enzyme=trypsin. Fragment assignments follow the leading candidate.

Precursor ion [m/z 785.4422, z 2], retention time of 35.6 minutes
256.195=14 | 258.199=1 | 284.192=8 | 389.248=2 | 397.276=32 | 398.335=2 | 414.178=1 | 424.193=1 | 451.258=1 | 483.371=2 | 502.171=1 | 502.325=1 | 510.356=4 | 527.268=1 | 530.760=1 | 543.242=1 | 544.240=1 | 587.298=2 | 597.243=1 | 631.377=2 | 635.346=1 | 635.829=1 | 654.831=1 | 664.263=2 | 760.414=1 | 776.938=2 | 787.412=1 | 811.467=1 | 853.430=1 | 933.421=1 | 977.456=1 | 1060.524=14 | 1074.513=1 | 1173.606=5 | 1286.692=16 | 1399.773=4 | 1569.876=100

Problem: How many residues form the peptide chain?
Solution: It has 13 residues.

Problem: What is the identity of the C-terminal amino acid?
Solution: K = lysine.

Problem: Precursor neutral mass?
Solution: 1568.870 Da = 2 × (m/z − 1.00728).

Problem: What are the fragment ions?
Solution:
* 389.248 = y3 +NKK
* 502.325 = y4 +I
* 631.377 = y5 +E
* 760.414 = y6 +E
* 1060.524 = y9 +GNE
* 530.760 = y9++
* 1173.606 = y10 +I
* 587.298 = y10++
* 1286.692 = y11 +L
* 1399.773 = y12 +I
* 284.192 = b2 +[+57.0215]-II
* 397.276 = b3 +L
* 510.356 = b4 +I
* 635.346 = y11-NH3++
* 256.195 = a2
* 776.938 = prec-NH3++
* 1569.876 = prec
* 502.171 = internal NEEE

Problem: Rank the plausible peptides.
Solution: [+57.0215]-IILIGNEEEINKK - 85%

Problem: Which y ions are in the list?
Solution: y3, y4, y5, y6, y9, y10, y11 and y12.

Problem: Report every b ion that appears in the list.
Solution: b2, b3 and b4.

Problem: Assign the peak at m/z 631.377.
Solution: The ion observed at m/z 631.377 is y5. It represents the last 5 residues (EINKK), charge 1+.

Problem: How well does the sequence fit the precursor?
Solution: That is an error of -4.8 ppm, since the calculated m/z is 785.4460.